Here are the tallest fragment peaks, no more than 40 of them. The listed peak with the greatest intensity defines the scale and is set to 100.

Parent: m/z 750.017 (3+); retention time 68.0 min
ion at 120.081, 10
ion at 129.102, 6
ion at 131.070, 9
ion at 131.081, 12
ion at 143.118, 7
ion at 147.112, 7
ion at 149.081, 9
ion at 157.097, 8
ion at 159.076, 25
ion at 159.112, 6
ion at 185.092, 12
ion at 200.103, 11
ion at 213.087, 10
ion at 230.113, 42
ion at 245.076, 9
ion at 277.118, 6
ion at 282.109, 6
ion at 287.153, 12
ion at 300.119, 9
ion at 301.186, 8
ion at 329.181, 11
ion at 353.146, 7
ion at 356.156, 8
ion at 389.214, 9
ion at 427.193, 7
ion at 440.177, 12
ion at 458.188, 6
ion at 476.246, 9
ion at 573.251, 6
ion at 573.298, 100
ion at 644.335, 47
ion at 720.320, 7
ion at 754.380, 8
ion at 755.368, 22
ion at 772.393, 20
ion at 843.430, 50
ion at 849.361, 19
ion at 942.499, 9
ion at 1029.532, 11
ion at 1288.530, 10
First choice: SAAVDEFEPDSASVAQAPSGNAK
Confidence: very high
Modifications: none
Calculated mass: 2247.0291 Da
Intensity explained: 92%
Measured neutral mass: 2247.029 Da
Specificity: one end was not made by the enzyme
Marked peaks:
y1	147.112
y4	389.214
y5	476.246
y6	573.298
y6²⁺	287.153
y7	644.335
y8	772.393
y9	843.430
y10	942.499
y11	1029.532
b2	159.076
b3	230.113
b4	329.181
b6	573.251
b7	720.320
b8	849.361
y1-H2O	129.102
y8-H2O	754.380
y8-NH3	755.368
b13-H2O	1288.530
a2	131.081
a4	301.186
internal-PS-CO	157.097
internal-PS	185.092
internal-AQ	200.103
internal-PD	213.087
internal-DE	245.076
internal-EF	277.118
internal-PDS-H2O	282.109
internal-PDS	300.119
internal-PSGN	356.156
internal-PSGNA	427.193
internal-PDSAS	458.188
immonium F	120.081

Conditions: Sample origin: Marchantia polymorpha. enzyme=trypsin. Instrument used: Orbitrap Exploris 480. Fragmentation used: HCD.